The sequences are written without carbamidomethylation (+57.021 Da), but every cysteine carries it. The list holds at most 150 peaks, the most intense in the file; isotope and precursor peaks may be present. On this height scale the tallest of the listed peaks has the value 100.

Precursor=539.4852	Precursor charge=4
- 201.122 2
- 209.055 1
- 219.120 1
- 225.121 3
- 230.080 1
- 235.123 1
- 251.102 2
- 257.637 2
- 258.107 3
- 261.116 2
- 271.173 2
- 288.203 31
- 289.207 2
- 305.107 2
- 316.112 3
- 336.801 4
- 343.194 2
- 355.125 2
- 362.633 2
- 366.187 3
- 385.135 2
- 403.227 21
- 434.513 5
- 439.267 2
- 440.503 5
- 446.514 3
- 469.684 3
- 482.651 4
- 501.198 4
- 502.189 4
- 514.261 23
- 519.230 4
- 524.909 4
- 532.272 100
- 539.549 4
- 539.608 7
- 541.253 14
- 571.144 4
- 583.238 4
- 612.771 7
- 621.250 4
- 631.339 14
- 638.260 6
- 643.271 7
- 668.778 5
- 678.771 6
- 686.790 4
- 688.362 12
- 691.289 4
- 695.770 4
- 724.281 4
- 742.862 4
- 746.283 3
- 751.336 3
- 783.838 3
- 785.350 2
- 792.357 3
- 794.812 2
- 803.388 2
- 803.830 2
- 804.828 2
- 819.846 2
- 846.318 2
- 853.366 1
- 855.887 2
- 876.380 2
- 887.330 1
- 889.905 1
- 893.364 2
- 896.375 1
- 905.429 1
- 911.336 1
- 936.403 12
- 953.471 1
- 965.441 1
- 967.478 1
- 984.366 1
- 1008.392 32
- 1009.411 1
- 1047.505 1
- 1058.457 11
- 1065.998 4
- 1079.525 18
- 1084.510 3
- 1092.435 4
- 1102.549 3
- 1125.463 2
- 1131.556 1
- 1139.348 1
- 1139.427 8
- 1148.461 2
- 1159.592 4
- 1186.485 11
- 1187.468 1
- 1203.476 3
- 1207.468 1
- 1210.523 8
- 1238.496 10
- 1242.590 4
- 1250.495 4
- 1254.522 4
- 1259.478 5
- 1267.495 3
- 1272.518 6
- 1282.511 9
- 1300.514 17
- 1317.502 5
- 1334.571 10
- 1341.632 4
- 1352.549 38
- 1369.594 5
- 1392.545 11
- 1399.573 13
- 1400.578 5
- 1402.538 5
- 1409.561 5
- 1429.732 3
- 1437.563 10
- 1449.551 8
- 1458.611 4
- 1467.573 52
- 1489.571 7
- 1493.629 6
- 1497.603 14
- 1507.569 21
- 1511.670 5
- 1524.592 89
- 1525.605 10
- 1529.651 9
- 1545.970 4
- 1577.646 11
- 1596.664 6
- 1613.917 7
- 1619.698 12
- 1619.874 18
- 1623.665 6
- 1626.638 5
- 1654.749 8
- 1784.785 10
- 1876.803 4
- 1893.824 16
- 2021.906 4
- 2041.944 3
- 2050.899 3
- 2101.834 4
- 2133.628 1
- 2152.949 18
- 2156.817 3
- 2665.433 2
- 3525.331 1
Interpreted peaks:
- 288.203: y2
- 403.227: y3
- 532.272: y4
- 631.339: y5
- 688.362: y6
- 803.388: y7
- 1300.514: y11
- 1399.573: y12
- 792.357: y14²⁺
- 1654.749: y15
- 501.198: b4
- 643.271: b6
- 1008.392: b9
- 1139.427: b10
- 1238.496: b11
- 1352.549: b12
- 1467.573: b13
- 1524.592: b14
- 1623.665: b15
- 271.173: y2-NH3
- 514.261: y4-H2O
- 257.637: y4-H2O²⁺
- 1282.511: y11-H2O
- 691.289: y12-H2O²⁺
- 783.838: y14-NH3²⁺
- 1893.824: y17-H2O
- 2021.906: y18-H2O
- 355.125: b3-NH3
- 1449.551: b13-H2O
- 1507.569: b14-NH3
- 258.107: internal QE
- 289.207: y2 M+1
- 1400.578: y12 M+1
- 1525.605: b14 M+1
Peptide candidates: {"DQQEAALVDMVNDGVEDLR, carrying a calcium ion in place of two protons (+37.947 Da) at an undetermined site": "90%"}
From protein: Glutathione S-transferase P (GSTP1, P09211); Protein positions: 83-101; Precursor neutral mass: 2153.912 Da

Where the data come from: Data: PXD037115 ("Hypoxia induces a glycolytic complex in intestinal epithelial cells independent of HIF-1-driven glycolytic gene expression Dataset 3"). Sampled organism(s): Homo sapiens. The study asks how hypoxia promotes glycolysis beyond HIF-1-driven transcription of glycolytic enzymes. Rate-limiting glycolytic enzymes were immunoprecipitated from Caco-2 intestinal epithelial cells kept in normoxia or hypoxia (1% O2), and their interactomes were analysed by mass spectrometry. Sample conditions: strain: Caco-2; material: cells. Protein digestion was performed with trypsin. Tandem mass spectra were obtained on Q Exactive. Peaks come from MaxQuant's processed lists, in which most multiply charged fragments are given as 1+.